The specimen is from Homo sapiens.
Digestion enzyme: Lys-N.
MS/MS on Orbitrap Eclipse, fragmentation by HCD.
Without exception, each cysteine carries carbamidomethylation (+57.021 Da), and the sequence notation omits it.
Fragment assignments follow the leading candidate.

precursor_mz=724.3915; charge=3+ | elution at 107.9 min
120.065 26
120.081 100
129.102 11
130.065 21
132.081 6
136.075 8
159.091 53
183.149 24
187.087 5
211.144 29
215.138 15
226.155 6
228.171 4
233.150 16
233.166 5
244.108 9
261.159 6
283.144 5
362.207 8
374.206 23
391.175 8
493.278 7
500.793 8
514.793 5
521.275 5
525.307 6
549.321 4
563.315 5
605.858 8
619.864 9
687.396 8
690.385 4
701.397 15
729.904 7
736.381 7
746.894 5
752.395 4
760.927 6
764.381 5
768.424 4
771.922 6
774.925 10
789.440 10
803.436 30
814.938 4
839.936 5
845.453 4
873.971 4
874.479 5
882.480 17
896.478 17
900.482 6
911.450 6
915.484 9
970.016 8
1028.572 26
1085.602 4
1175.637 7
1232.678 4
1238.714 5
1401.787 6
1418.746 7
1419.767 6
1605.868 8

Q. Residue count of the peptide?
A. Number of residues: 18.

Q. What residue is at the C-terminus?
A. Threonine (T)

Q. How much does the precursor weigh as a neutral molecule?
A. From (m/z − 1.00728) × 3 we get 2170.153 Da.

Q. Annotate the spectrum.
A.
y1 +T: 120.065
y2 +L: 233.150
b2 +KP: 226.155
b5 +GLE: 525.307
b7 +KD: 768.424
b8 +F: 915.484
b9 +L: 1028.572
b9 2+: 514.793
b10 2+ +P: 563.315
b11 +L: 1238.714
b11 2+: 619.864
b12 +Y: 1401.787
b12 2+: 701.397
b13 2+ +F: 774.925
b14 +G: 1605.868
b14 2+: 803.436
b15 2+ +W: 896.478
b16 2+ +F: 970.016
y2-H2O: 215.138
y3-H2O: 362.207
y13-H2O 2+: 814.938
internal-LP-CO: 183.149
internal-LP: 211.144
internal-FL-CO: 233.166
internal-GW: 244.108
internal-FL: 261.159
internal-PLY: 374.206
internal-FGW: 391.175
internal-PLYF: 521.275
internal-PLYFGW: 764.381
imm. F: 120.081
imm. Y: 136.075
imm. W: 159.091

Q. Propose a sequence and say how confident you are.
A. KPGLEKDFLPLYFGWFLT
Chance of being right: 99%
Not ruled out: none found

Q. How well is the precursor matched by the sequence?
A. Error +1.1 ppm vs. calculated m/z 724.3907.

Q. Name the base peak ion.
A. The peak at m/z 120.081 belongs to imm. F, i.e. the immonium ion of phenylalanine.

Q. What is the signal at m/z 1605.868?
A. The peak at m/z 1605.868 is b14: the first 14 residues (KPGLEKDFLPLYFG), charge 1+.

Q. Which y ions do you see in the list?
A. y1 and y2.